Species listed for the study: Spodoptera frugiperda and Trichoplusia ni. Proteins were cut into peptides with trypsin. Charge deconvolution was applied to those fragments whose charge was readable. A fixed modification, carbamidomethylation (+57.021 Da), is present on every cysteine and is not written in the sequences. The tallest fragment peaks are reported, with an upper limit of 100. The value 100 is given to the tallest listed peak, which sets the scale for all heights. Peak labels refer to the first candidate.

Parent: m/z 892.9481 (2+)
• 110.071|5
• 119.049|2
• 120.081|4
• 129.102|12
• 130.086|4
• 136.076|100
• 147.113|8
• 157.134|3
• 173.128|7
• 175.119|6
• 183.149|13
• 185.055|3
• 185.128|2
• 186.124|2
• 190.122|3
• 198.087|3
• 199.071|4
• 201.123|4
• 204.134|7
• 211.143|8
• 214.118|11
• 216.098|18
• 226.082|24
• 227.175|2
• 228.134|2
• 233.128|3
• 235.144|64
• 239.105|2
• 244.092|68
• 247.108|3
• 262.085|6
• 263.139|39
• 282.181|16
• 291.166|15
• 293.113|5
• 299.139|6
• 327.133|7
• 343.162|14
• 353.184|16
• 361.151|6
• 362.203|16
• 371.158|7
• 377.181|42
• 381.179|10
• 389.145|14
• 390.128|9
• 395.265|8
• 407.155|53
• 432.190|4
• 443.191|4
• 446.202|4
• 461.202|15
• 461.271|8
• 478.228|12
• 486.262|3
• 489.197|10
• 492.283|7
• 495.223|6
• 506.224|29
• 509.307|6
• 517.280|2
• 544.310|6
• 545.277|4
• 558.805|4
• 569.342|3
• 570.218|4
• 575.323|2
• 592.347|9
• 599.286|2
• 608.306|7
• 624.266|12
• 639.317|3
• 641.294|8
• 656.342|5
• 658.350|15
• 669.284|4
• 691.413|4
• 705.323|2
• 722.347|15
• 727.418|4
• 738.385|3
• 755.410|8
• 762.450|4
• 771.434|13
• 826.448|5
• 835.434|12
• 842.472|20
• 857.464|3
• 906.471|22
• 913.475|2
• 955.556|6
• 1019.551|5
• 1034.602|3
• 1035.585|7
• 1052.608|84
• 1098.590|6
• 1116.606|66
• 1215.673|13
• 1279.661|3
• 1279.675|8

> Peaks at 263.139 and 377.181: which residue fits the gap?
Gap 114.042: asparagine (N), residue mass 114.043.

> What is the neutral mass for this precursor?
1783.882 Da, obtained as 2 × (m/z − 1.00728).

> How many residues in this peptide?
The peptide has 16 residues.

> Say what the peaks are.
147.113 is y1, 204.134 is y2, 291.166 is y3, 362.203 is y4, 461.271 is y5, 608.306 is y6, 722.347 is y7, 835.434 is y8, 906.471 is y9, 1019.551 is y10, 1116.606 is y11, 558.805 is y11^2, 1279.675 is y12, 263.139 is b2, 377.181 is b3, 506.224 is b4, 669.284 is b5, 129.102 is y1-H2O, 130.086 is y1-NH3, 186.124 is y2-H2O, 544.310 is y6-CH4SO, 658.350 is y7-CH4SO, 705.323 is y7-NH3, 771.434 is y8-CH4SO, 842.472 is y9-CH4SO, 955.556 is y10-CH4SO, 1052.608 is y11-CH4SO, 1098.590 is y11-H2O, 1215.673 is y12-CH4SO, 489.197 is b4-NH3, 235.144 is a2, 478.228 is a4, 641.294 is a5, 157.134 is int(IA-CO), 183.149 is int(PI-CO), 185.128 is int(IA), 198.087 is int(ASG-H2O), 211.143 is int(PI), 214.118 is int(VN), 216.098 is int(ASG), 226.082 is int(NE-H2O), 228.134 is int(LN), 244.092 is int(NE), 247.108 is int(M(+15.99)V), 262.085 is int(NM(+15.99)), 282.181 is int(PIA), 293.113 is int(EY), 343.162 is int(VNE), 361.151 is int(NM(+15.99)V), 389.145 is int(NEY-H2O), 395.265 is int(PIAL), 407.155 is int(NEY), 432.190 is int(NM(+15.99)VA), 509.307 is int(PIALN), 656.342 is int(PIALNM(+15.99)), 136.076 is Imm-Y

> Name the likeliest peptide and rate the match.
YVNEYPIALNM(+15.99)VASGK
How sure: 99%

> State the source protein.
Sorbitol dehydrogenase (LOC118274164, A0A9R0EPK3, Spodoptera frugiperda), residues 297 to 312 (other genes whose proteins hold it: 1).

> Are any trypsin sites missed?
Zero.